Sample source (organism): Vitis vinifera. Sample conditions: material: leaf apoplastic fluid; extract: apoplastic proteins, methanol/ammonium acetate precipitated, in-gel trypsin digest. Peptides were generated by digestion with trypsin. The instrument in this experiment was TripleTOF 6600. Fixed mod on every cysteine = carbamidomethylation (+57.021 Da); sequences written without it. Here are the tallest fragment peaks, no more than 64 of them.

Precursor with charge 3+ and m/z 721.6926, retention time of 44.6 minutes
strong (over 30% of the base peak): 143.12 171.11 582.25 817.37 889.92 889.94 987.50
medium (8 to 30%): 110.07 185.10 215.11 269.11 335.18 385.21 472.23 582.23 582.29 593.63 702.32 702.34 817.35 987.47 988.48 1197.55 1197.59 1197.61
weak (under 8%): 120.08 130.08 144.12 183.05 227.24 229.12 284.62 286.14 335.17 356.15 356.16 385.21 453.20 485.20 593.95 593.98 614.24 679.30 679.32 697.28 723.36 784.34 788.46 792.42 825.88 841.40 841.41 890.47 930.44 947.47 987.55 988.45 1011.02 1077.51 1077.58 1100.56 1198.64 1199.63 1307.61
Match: AVVDPPSGNEPIGLDMVHMGK
Est. probability: 0.99
Alternative assignments: none in contention
Mods: none | Precursor error: +2.8 ppm | Explained intensity: 58% | Precursor neutral mass: 2162.056 Da | Order taken from the database: A1-V2, P6-G8, N9-E10, M19-K21
Matched peaks: y17 2+ 889.94; a2 143.12; b2 171.11; internal-PPSGNE 582.25; y7 817.37; y11 1197.61; y4 472.23; y9 987.47; imm H 110.07; y6 702.34; internal-VD 215.11; internal-HM 269.11; b4 385.21; y3 335.18; y5 2+ 286.14; internal-PSGNE 485.20; b8 723.36; y16 2+ 841.40; y8 930.44; y18 2+ 947.47; y19-NH3 2+ 988.45; y10 1100.56; y1-NH3 130.08; a2 M+1 144.12; internal-LD 229.12; internal-PPSGN 453.20; y15-NH3 2+ 784.34